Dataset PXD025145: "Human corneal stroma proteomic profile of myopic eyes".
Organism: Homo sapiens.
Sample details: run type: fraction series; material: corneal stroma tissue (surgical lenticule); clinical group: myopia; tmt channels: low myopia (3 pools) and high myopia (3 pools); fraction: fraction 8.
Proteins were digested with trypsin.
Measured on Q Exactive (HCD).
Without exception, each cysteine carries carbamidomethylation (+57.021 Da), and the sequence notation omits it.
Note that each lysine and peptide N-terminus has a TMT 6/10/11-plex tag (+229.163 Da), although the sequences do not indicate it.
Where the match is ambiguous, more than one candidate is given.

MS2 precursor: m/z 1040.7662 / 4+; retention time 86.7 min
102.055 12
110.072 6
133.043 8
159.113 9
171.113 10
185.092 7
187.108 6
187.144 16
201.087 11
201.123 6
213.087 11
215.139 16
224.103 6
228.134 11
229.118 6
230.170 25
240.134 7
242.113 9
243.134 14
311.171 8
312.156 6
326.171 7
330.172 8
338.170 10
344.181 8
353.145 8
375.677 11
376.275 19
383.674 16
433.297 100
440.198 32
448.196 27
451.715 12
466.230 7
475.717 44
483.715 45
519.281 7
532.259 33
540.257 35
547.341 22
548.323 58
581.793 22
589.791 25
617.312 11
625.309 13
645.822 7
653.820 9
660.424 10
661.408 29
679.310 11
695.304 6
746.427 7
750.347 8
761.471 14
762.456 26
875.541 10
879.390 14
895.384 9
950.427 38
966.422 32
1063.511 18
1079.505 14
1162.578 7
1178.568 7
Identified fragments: imm(E) = 102.06 | imm(C(cam)) = 133.04 | int. VAG = 228.13 | cleaved tag = 230.17 | int. ETL-H2O = 326.17 | int. ETL = 344.18 | y1 = 376.28 | y2 = 433.30 | b3 = 519.28 | y3 = 548.32 | y4 = 661.41 | b4 = 679.31 | b5 = 750.35 | y5 = 762.46 | y6 = 875.54 | b6 = 879.39 | b7 = 950.43 | b8 = 1063.51 | b9 = 1162.58
Proposed sequence: SAMCAEAIVAGLSVETLEGTTLEVGCSGDM[+15.9949]LTIN[+0.9840]GK
Confidence: 0.90
Close rivals: none
Formula: C168[13C]8H297N41[15N]2O63S4
Calculated mass: 4159.0450 Da
Bonds covered: 13 of 35
Protein: Transforming growth factor-beta-induced protein ig-h3 (TGFBI, Q15582)
Neutral mass: 4159.036 Da
Order not fixed by the main ion series: S1-M3, A10-M30